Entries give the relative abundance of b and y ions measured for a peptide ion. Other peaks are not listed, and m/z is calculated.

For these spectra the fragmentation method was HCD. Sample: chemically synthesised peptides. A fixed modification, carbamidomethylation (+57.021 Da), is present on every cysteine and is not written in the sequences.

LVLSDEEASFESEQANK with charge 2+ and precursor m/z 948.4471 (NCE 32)
147.1128 15 y(1)
213.1598 100 b(2)
261.1557 22 y(2)
326.2438 16 b(3)
332.1928 24 y(3)
460.2514 24 y(4)
528.3028 7 b(5)
589.2940 17 y(5)
676.3260 51 y(6)
805.3687 37 y(7)
952.4371 43 y(8)
1039.4691 65 y(9)
1110.5062 61 y(10)
1239.5488 24 y(11)
1307.6001 5 b(12)
1368.5914 23 y(12)
1483.6183 25 y(13)
1570.6504 45 y(14)
1683.7344 22 y(15)

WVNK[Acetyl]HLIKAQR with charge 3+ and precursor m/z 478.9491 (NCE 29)
175.1190 10 y(1)
251.6584 3 y(4)++
286.1550 3 b(2)
303.1775 3 y(2)
374.2146 24 y(3)
433.2720 14 y(7)++
467.2689 2 b(7)++
502.3096 31 y(4)
518.3247 19 y(8)++
566.8349 18 b(9)++
575.3462 100 y(9)++
615.3937 18 y(5)
624.8804 72 y(10)++
630.8642 3 b(10)++
707.3624 7 b(5)
865.5366 13 y(7)

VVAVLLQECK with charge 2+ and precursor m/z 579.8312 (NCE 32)
147.1128 7 y(1)
199.1441 63 b(2)
270.1812 55 b(3)
307.1435 21 y(2)
369.2496 9 b(4)
395.7100 2 y(6)++
436.1860 16 y(3)
482.3337 3 b(5)
564.2446 23 y(4)
677.3287 44 y(5)
790.4128 64 y(6)
889.4811 29 y(7)
960.5182 100 y(8)
1059.5867 8 y(9)

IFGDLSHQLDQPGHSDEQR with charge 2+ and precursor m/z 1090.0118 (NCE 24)
432.2201 33 y(3)
873.9113 67 y(15)++
874.4053 33 b(16)++
925.4122 100 y(8)
1053.4708 67 y(9)
1126.5527 100 b(10)
1254.6113 33 b(11)

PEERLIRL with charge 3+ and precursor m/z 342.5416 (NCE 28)
132.1019 3 y(1)
227.1026 4 b(2)
256.6268 2 b(4)++
288.2030 5 y(2)
335.7398 5 y(5)++
400.2610 29 y(6)++
401.2871 7 y(3)
464.7823 100 y(7)++
514.3712 7 y(4)

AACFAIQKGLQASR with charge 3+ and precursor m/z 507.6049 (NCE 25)
143.0815 15 b(2)
175.1190 1 y(1)
231.1270 1 y(4)++
262.1510 2 y(2)
303.1122 27 b(3)
333.1881 6 y(3)
380.2272 7 y(7)++
444.2565 12 y(8)++
450.1806 5 b(4)
461.2467 14 y(4)
474.2420 2 b(9)++
500.7986 32 y(9)++
521.2177 5 b(5)
536.3171 79 y(10)++
574.3307 3 y(5)
609.8513 100 y(11)++
631.3522 17 y(6)
634.3018 2 b(6)
689.8666 84 y(12)++
725.3852 12 y(13)++
759.4471 7 y(7)
887.5057 4 y(8)
947.4767 2 b(9)

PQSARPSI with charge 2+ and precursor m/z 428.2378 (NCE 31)
132.1019 2 y(1)
219.1339 1 y(2)
226.1186 20 b(2)
313.1506 2 b(3)
316.1867 14 y(3)
362.6905 2 b(7)++
472.2878 2 y(4)
540.2889 2 b(5)
543.3250 9 y(5)
630.3569 100 y(6)
724.3737 2 b(7)
758.4155 72 y(7)

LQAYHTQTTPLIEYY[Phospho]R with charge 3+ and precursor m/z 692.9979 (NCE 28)
175.1190 5 y(1)
242.1499 25 b(2)
313.1870 5 b(3)
412.1729 7 y(5)++
418.1486 7 y(2)
421.7114 2 b(7)++
472.2352 5 b(8)++
517.2413 86 y(7)++
522.7591 5 b(9)++
567.7652 4 y(8)++
571.2855 4 b(10)++
581.2119 44 y(3)
613.3093 7 b(5)
627.8275 5 b(11)++
710.2545 42 y(4)
714.3569 6 b(6)
801.3716 4 y(12)++
823.3386 85 y(5)
842.4155 11 b(7)
918.4218 16 y(14)++
936.4227 21 y(6)
943.4632 10 b(8)
1033.4755 100 y(7)
1044.5109 23 b(9)
1134.5231 5 y(8)
1235.5708 4 y(9)
1254.6477 12 b(11)

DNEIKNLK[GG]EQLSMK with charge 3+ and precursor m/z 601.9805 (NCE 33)
147.1128 42 y(1)
230.0771 54 b(2)
278.1533 24 y(2)
359.1198 39 b(3)
365.1853 51 y(3)
472.2038 6 b(4)
478.2694 30 y(4)
489.2579 14 y(7)++
545.7999 14 y(8)++
602.8214 12 y(9)++
606.3279 28 y(5)
666.8688 61 y(10)++
714.3417 8 b(6)
723.4109 41 y(11)++
735.3705 100 y(6)
763.8941 8 b(12)++
787.9322 35 y(12)++
827.4258 24 b(7)
844.9536 5 y(13)++
977.5084 28 y(7)
1090.5925 13 y(8)
1204.6354 26 y(9)

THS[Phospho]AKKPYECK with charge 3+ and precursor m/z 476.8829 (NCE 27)
147.1128 17 y(1)
239.1139 51 b(2)
307.1435 23 y(2)
348.6547 93 y(5)++
367.1733 56 b(6)++
412.7022 23 y(6)++
476.7497 59 y(7)++
561.7526 14 b(9)++
595.7674 31 y(9)++
599.2494 14 y(4)
605.2443 13 b(5)
696.3021 100 y(5)
733.3393 9 b(6)
824.3971 9 y(6)